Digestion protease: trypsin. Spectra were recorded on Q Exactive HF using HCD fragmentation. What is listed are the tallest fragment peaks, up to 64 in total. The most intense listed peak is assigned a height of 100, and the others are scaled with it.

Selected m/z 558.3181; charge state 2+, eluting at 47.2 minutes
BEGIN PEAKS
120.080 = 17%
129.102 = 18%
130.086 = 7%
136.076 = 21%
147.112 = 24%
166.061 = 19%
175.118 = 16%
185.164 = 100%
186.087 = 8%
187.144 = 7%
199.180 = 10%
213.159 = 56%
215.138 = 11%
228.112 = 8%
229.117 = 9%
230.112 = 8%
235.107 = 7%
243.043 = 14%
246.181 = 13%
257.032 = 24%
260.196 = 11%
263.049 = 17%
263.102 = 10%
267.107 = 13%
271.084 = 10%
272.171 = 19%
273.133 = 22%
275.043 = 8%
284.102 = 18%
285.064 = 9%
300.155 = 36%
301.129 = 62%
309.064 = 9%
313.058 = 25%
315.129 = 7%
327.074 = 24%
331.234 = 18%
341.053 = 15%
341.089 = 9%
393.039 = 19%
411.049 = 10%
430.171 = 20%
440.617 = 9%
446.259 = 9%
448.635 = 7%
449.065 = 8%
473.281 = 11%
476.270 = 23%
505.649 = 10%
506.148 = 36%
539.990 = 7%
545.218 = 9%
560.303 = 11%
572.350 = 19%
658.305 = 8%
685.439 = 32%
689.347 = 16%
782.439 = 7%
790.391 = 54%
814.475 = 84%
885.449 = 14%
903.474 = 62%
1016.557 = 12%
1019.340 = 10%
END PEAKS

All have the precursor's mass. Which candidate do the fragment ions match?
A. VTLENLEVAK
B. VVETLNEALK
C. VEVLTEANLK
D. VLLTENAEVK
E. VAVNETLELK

Best fit: D
Matched b and y ions: 3 for A, 4 for B, 4 for C, 9 for D and 3 for E.

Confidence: very strong
Labelled peaks: 147.112 y1; 246.181 y2; 446.259 y4; 560.303 y5; 689.347 y6; 790.391 y7; 903.474 y8; 1016.557 y9; 213.159 b2; 129.102 y1-H2O; 130.086 y1-NH3; 185.164 a2; 300.155 internal-AEV; 315.129 internal-ENA